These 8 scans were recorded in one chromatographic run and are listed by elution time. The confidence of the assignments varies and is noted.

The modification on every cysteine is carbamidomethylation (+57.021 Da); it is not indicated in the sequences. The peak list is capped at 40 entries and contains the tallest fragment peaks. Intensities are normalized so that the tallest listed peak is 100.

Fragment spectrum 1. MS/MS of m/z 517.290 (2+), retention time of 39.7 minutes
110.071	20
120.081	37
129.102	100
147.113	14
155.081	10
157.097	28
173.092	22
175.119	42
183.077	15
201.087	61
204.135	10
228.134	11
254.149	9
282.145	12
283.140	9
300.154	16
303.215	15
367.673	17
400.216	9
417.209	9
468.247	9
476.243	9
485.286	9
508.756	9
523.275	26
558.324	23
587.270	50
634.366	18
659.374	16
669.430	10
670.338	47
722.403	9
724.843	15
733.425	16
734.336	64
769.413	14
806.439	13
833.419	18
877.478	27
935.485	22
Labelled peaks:
129.102	a2
120.081	Imm-F
157.097	b2
877.478	y8
558.324	y5
659.374	y6
147.113	y1
806.439	y7
228.134	b3
What it could be: {"GVAFTPEGKK": "85%"}
Calculated monoisotopic mass: 1032.5604 Da; Explained intensity: 30%; Observed mass: 1032.565 Da; Stretches of unproven order: G1-V2, P6-K9

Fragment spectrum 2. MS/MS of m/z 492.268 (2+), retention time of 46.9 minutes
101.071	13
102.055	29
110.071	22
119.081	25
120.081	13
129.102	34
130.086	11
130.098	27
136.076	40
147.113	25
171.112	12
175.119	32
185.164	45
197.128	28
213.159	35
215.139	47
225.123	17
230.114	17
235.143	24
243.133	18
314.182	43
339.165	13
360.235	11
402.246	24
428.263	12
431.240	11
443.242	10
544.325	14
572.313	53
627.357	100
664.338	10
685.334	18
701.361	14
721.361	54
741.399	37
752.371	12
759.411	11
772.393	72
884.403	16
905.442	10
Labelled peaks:
627.357	y6
215.139	a2
314.182	y6++
741.399	y7
175.119	y1
102.055	a1
402.246	y4
243.133	b2
225.123	b2-H2O
339.165	b3-H2O
101.071	Imm-Q
What it could be: {"ELNPQGGIR": "85%"}
Calculated monoisotopic mass: 982.5196 Da; Explained intensity: 35%; Observed mass: 982.521 Da; Stretches of unproven order: E1-L2, P4-Q5, G6-I8

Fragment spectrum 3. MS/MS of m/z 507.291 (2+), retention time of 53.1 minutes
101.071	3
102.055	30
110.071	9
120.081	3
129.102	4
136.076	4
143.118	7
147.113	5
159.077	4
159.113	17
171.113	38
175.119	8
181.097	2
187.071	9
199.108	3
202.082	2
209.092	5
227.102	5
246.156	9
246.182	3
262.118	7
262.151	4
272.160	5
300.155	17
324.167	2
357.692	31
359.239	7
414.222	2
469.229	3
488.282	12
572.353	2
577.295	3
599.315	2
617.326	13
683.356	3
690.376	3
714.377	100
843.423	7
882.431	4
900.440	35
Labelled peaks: no ion series assigned
What it could be: no peptide assigned
Observed mass: 1012.567 Da
Seems to contain ions of: LGEPEEIAR, charge 2, m/z 507.27; its peaks: b2 171.113, y1 175.119, y2 246.156, b3 300.155, y3 359.239, y4 488.282, y5 617.326, y6 714.377, y7 843.423, y8 900.440

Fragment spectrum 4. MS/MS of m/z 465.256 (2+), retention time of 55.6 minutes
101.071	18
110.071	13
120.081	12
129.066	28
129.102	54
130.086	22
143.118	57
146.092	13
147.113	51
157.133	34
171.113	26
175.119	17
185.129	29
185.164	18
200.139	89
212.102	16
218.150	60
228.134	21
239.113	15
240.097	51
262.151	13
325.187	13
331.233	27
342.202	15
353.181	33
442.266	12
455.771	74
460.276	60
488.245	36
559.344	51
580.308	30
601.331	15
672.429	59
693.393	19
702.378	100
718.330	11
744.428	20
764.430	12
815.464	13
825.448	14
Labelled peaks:
702.378	y6
200.139	a2
488.245	y4
228.134	b2
175.119	y1
601.331	y5
262.151	y2
815.464	y7
442.266	b4
What it could be: {"NITLPESR": "95%"}
Calculated monoisotopic mass: 928.4978 Da; Explained intensity: 25%; Observed mass: 928.497 Da; Stretches of unproven order: P5-E6
Probable co-eluting peptide: QQLVEIAK, charge 2, m/z 464.78; its peaks: y1 147.113, y2 218.150, y3 331.233, y4 460.276, y5 559.344, y6 672.429

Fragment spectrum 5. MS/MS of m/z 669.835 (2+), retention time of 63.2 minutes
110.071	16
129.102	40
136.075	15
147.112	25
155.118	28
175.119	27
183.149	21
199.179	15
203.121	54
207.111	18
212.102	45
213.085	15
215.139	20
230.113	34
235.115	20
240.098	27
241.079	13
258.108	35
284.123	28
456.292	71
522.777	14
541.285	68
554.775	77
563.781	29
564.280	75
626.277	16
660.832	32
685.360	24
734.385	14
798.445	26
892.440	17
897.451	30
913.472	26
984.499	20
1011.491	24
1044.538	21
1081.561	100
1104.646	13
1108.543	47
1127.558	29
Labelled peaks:
1081.561	y10
456.292	y4
541.285	y10++
258.108	b2
230.113	a2
660.832	p-H2O++
284.123	internal-PAD
240.098	b2-H2O
175.119	y1
913.472	y8
798.445	y7
685.360	y6
984.499	y9
626.277	internal-PADLND
241.079	b2-NH3
What it could be: {"QEPADLNDPALR": "98%"}
Calculated monoisotopic mass: 1337.6575 Da; Explained intensity: 43%; Observed mass: 1337.655 Da; Stretches of unproven order: Q1-E2, N7-D8, P9-L11

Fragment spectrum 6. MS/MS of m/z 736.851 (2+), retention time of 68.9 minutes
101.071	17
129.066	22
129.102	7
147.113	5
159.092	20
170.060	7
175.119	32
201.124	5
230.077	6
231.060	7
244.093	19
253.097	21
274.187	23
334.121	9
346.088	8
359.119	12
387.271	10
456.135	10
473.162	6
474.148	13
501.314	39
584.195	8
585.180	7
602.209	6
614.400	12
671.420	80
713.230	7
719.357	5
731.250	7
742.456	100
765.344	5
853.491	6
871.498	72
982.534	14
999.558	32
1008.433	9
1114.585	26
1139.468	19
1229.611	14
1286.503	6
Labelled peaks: no ion series assigned
What it could be: unidentified
Observed mass: 1471.687 Da
Seems to contain ions of: GANDDQEAGINIVR, charge 2, m/z 736.36; its peaks: b2 129.066, y1 175.119, y2 274.187, y3 387.271, b5 473.162, y4 501.314, y5 614.400, y6 671.420, y7 742.456, y8 871.498, y9 999.558, y10 1114.585, y11 1229.611

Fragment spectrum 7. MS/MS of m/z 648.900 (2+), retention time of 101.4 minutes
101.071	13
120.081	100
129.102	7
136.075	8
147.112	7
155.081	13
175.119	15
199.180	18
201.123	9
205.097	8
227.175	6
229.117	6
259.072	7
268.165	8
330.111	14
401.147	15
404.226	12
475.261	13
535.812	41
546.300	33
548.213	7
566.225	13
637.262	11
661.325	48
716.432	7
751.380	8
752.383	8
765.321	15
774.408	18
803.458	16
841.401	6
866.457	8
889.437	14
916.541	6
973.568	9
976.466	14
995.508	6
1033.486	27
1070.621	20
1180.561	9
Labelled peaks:
535.812	y12++
1070.621	y12
199.180	a2
803.458	y9
973.568	y11
268.165	internal-IPG
716.432	y8
129.102	y1-H2O
147.112	y1
916.541	y10
227.175	b2
What it could be: {"LIPGLSGIVGGSVK": "90%"}
Calculated monoisotopic mass: 1295.7813 Da; Explained intensity: 23%; Observed mass: 1295.785 Da; Stretches of unproven order: G7-V13
Probable co-eluting peptide: EM(+15.99)AAFAQFGSDLDAATQR, charge 3, m/z 648.96; its peaks: y1 175.119, y3 404.226, y4 475.261, y5 546.300, b5 566.225, b6 637.262, y6 661.325, b7 765.321, y7 774.408, y8 889.437, y9 976.466, y10 1033.486, y11 1180.561

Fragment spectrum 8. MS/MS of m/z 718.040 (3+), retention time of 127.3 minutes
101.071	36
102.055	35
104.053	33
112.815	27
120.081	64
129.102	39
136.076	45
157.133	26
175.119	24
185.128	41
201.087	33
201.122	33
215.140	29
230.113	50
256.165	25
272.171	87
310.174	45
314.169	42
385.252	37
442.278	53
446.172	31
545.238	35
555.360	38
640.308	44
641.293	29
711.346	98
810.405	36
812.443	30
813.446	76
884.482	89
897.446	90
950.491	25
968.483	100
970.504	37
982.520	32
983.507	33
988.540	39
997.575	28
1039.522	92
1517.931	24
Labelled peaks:
968.483	y9
711.346	y6
1039.522	y10
897.446	y8
230.113	internal-GTA
310.174	y2
136.076	Imm-Y
640.308	y5
185.128	internal-AI
129.102	y1-H2O
810.405	y7
102.055	Imm-E
545.238	b5
104.053	Imm-M
446.172	b4
641.293	b6-NH3
157.133	internal-AI-CO
256.165	internal-AIA
What it could be: {"MNEAVLLGTAIAASVACGLYK": "90%"}
Calculated monoisotopic mass: 2151.1068 Da; Explained intensity: 49%; Observed mass: 2151.098 Da; Stretches of unproven order: M1-A4, L6-I11, C17-L19, Y20-K21
Probable co-eluting peptide: EAIVQSALLSAALAEEIGLPR, charge 3, m/z 717.74; its peaks: y1 175.119, b2 201.087, y2 272.171, b3 314.169, y3 385.252, y4 442.278, y5 555.360, b8 812.443, y7 813.446, y8 884.482

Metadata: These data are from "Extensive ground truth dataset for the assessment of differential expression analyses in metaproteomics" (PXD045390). Digestion enzyme: trypsin. The spectra come from Orbitrap Exploris 480, and fragmentation was by HCD.